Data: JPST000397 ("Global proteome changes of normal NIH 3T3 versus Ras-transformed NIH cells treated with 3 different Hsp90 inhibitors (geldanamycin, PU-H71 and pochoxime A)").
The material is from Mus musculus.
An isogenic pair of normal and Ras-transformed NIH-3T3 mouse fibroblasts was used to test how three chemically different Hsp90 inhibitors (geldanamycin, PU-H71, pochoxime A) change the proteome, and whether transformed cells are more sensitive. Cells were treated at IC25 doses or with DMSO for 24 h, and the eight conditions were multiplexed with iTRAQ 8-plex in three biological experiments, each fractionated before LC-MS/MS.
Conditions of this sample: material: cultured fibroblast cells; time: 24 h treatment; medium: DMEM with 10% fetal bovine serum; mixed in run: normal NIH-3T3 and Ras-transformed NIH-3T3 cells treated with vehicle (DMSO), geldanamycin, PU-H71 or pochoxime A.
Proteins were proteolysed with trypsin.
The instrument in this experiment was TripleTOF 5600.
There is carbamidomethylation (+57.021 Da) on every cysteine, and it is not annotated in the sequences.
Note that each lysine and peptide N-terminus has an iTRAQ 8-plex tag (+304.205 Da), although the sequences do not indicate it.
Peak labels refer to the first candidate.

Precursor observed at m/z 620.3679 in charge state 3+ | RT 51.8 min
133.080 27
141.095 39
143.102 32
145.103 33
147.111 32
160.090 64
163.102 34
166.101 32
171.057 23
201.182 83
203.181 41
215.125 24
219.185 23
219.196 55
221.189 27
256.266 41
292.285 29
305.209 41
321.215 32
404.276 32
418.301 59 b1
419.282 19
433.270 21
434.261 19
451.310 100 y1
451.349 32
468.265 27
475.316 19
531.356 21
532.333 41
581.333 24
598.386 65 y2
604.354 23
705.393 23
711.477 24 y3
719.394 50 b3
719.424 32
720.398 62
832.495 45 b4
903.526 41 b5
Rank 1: LWDLASGTLFK
Assignment confidence: 0.99
Mods: only the fixed ones
Chemical formula: C74[13C]14H139N19[15N]2O22
Theoretical neutral mass: 1858.0814 Da
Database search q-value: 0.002
Neutral mass: 1858.082 Da
Residues whose order the peaks leave open: W2-D3, S6-T8